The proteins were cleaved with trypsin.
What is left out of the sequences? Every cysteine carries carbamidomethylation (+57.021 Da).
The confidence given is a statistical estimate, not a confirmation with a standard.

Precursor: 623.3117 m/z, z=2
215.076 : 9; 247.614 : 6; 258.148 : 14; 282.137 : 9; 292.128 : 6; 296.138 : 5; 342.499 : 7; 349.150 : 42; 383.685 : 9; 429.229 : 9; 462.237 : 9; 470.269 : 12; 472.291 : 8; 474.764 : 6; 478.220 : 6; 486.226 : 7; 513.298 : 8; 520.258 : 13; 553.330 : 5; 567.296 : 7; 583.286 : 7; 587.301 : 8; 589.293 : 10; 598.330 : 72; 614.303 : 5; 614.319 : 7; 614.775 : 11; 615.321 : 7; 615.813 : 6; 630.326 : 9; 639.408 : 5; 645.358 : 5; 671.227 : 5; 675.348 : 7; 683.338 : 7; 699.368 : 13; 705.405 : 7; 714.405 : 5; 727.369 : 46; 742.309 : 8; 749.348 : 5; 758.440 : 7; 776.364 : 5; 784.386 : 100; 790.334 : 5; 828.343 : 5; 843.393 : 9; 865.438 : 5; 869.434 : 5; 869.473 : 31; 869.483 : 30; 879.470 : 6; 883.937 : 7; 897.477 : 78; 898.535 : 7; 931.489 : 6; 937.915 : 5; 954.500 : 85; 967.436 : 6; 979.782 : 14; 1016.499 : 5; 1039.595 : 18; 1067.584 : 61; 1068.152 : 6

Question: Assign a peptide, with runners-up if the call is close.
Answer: ARELGAEGIGLC - 0.99

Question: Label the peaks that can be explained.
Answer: 292.128 y2, 349.150 y3, 462.237 y4, 776.364 y8, 470.269 b4, 598.330 b6, 727.369 b7, 784.386 b8, 897.477 b9, 954.500 b10, 1067.584 b11, 879.470 b9-H2O, 869.483 a9, 614.319 p-H2O²⁺

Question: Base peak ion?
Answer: The ion b8 accounts for m/z 784.386: the first 8 residues (ARELGAEG), charge 1+.

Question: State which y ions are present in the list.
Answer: y2, y3, y4 and y8.

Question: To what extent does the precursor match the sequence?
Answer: Compared with the calculated m/z (623.3164), the error amounts to -7.6 ppm.

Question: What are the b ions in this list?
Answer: b4, b6, b7, b8, b9, b10 and b11.